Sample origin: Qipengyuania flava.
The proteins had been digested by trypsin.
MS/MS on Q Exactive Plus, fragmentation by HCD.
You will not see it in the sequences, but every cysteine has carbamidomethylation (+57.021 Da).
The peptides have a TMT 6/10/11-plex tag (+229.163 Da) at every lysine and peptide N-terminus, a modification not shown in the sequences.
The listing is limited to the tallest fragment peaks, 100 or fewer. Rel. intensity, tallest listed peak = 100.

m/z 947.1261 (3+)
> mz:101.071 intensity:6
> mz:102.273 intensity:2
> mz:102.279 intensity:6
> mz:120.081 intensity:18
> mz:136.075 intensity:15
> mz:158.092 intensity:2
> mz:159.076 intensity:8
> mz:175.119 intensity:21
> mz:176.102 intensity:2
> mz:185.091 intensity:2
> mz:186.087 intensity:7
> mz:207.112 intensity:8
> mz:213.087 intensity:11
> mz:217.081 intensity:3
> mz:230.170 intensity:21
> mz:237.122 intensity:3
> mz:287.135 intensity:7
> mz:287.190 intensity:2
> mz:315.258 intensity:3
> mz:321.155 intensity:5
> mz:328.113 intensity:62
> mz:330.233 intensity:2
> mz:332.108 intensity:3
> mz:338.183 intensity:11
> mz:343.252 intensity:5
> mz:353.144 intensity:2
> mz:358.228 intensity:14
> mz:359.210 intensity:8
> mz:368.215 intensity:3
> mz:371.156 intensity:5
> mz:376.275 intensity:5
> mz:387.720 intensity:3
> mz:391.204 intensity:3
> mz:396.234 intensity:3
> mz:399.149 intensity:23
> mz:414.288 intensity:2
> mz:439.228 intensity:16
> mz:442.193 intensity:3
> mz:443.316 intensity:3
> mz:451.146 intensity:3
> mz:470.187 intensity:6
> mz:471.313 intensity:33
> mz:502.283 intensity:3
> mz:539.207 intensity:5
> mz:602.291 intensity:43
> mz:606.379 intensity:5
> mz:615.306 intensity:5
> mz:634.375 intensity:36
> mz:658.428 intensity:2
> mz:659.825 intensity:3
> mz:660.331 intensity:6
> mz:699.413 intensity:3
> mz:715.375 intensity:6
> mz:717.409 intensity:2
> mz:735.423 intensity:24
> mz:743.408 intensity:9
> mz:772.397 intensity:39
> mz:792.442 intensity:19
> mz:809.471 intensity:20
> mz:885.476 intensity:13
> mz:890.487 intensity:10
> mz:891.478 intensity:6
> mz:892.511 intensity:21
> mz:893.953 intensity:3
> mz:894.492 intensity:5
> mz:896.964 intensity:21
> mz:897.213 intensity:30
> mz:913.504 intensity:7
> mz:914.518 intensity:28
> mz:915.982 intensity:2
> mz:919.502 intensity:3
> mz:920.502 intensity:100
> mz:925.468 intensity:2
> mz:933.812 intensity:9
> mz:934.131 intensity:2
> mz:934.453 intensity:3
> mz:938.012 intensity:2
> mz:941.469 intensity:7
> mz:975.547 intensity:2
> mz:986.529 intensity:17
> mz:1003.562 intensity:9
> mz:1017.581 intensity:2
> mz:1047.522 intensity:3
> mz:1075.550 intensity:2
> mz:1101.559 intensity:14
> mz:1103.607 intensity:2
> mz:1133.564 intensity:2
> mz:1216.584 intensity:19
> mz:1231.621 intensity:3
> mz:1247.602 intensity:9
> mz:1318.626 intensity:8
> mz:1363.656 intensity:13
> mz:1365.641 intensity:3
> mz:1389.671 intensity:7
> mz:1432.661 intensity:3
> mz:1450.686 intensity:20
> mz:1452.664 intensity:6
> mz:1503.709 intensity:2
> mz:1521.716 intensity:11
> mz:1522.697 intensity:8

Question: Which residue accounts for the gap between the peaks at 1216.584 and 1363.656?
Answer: With a residue mass of 147.068, phenylalanine (F) matches the gap of 147.072.

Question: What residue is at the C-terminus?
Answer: Arginine, symbol R.

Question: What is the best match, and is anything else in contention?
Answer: GALYTGQPDDAASFDDTLGIYTYR, 99%

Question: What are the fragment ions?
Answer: 101.07 is Imm-Q, 120.08 is Imm-F, 136.08 is Imm-Y, 158.09 is y1-NH3+, 159.08 is TG internal, 175.12 is y1+, 185.09 is PD-CO internal, 186.09 is GQ internal, 213.09 is PD internal, 217.08 is DT internal, 230.17 is intact tag, 287.14 is TGQ internal, 287.19 is b1+, 321.16 is y2-NH3+, 328.11 is PDD internal, 330.23 is a2+, 332.11 is DDT internal, 338.18 is y2+, 358.23 is b2+, 399.15 is PDDA internal, 439.23 is y3+, 443.32 is a3+, 470.19 is PDDAA internal, 471.31 is b3+, 602.29 is y4+, 606.38 is a4+, 634.38 is b4+, 715.38 is y5+, 717.41 is b5-H2O+, 735.42 is b5+, 772.40 is y6+, 792.44 is b6+, 885.48 is y7+, 892.51 is a7+, 920.50 is b7+, 986.53 is y8+, 1101.56 is y9+, 1216.58 is y10+, 1247.60 is b10+, 1318.63 is b11+, 1363.66 is y11+, 1389.67 is b12+, 1432.66 is y12-H2O+, 1450.69 is y12+, 1503.71 is y13-H2O+, 1521.72 is y13+

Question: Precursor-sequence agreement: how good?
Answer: The theoretical value, m/z 947.1256, yields a relative error of +0.5 ppm.

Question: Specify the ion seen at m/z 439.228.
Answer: m/z 439.228: y3+, the last 3 residues (TYR), charge 1+.